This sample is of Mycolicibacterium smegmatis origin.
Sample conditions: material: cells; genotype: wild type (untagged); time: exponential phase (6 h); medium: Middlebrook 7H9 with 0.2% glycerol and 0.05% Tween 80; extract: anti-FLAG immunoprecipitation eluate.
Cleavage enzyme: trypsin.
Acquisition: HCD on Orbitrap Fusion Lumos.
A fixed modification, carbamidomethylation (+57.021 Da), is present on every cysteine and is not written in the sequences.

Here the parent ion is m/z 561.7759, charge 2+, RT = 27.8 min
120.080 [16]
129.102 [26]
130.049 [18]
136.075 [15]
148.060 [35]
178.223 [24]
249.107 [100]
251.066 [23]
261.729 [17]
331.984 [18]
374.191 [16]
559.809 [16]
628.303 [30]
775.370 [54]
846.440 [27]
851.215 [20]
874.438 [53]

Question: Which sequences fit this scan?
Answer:
1. LRDQDFVTE 99%

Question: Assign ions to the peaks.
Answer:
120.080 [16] imm. F
129.102 [26] unassigned
130.049 [18] y1-H2O
136.075 [15] unassigned
148.060 [35] y1
178.223 [24] unassigned
249.107 [100] y2
251.066 [23] unassigned
261.729 [17] unassigned
331.984 [18] unassigned
374.191 [16] unassigned
559.809 [16] unassigned
628.303 [30] b5
775.370 [54] b6
846.440 [27] a7
851.215 [20] unassigned
874.438 [53] b7

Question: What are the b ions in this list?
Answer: b5, b6 and b7.

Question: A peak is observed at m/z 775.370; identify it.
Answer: You are looking at b6 at m/z 775.370, which corresponds to the first 6 residues (LRDQDF), charge 1+.